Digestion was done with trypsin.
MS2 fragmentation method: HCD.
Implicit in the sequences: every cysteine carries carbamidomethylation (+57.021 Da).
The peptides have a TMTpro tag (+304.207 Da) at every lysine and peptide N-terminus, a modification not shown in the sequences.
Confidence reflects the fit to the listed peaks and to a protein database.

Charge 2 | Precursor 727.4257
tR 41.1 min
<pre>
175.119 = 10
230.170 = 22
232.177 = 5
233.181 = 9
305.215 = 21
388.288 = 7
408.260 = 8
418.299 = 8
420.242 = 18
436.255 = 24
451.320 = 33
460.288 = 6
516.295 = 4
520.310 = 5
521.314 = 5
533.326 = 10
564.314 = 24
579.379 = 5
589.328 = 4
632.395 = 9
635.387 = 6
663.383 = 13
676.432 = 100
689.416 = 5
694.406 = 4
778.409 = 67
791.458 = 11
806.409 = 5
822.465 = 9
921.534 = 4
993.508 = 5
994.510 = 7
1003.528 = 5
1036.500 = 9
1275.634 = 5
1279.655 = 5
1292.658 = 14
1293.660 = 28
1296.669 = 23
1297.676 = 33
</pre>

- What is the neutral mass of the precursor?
  Mass (neutral) 1452.837 Da, computed as (m/z − 1.00728) × 2.

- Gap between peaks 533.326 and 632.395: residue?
  With a residue mass of 99.068, valine (V) matches the gap of 99.069.

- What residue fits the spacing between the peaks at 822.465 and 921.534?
  Gap 99.069: valine (V), residue mass 99.068.

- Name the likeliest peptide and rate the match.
  - DIVGANEK | 90%

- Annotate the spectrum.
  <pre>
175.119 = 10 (?)
230.170 = 22 (?)
232.177 = 5 (?)
233.181 = 9 (?)
305.215 = 21 (cleaved tag)
388.288 = 7 (?)
408.260 = 8 (?)
418.299 = 8 (?)
420.242 = 18 (b(1))
436.255 = 24 (?)
451.320 = 33 (y(1))
460.288 = 6 (?)
516.295 = 4 (?)
520.310 = 5 (?)
521.314 = 5 (?)
533.326 = 10 (b(2))
564.314 = 24 (?)
579.379 = 5 (?)
589.328 = 4 (?)
632.395 = 9 (b(3))
635.387 = 6 (?)
663.383 = 13 (?)
676.432 = 100 (?)
689.416 = 5 (b(4))
694.406 = 4 (y(3))
778.409 = 67 (?)
791.458 = 11 (?)
806.409 = 5 (?)
822.465 = 9 (y(5))
921.534 = 4 (y(6))
993.508 = 5 (?)
994.510 = 7 (?)
1003.528 = 5 (?)
1036.500 = 9 (?)
1275.634 = 5 (?)
1279.655 = 5 (?)
1292.658 = 14 (?)
1293.660 = 28 (?)
1296.669 = 23 (?)
1297.676 = 33 (?)
</pre>
Likely co-fragmented peptide: MQVDPQK, 2+, precursor 727.42. Ions: b(2) 564.314, y(2) 579.379, b(3) 663.383, y(3) 676.432, b(4) 778.409, y(4) 791.458